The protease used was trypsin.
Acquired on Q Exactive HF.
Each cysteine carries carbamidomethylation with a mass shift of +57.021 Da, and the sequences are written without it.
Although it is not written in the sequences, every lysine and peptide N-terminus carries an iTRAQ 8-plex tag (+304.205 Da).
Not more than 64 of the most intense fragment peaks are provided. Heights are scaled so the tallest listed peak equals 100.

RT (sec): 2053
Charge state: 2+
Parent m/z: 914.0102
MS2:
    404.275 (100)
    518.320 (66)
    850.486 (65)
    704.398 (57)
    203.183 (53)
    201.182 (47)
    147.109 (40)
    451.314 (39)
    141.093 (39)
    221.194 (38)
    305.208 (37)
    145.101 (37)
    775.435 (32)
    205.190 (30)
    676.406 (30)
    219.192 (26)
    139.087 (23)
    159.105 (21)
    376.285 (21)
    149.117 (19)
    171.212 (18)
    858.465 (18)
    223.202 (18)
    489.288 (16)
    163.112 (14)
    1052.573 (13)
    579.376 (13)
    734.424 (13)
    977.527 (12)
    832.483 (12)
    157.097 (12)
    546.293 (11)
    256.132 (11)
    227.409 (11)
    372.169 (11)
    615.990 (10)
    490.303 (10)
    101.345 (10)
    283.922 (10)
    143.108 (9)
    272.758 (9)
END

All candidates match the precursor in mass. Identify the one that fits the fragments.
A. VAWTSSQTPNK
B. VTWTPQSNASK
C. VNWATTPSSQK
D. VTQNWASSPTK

Answer: C
Match counts for b and y ions: 2 for A, 2 for B, 9 for C and 2 for D.

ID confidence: 99%
Interpreted peaks:
mz,ion
305.208,whole tag
376.285,a1
404.275,b1
451.314,y1
518.320,b2
579.376,y2
676.406,a3
704.398,b3
775.435,b4
832.483,y5-H2O
850.486,y5
858.465,b5-H2O
977.527,b6
1052.573,y7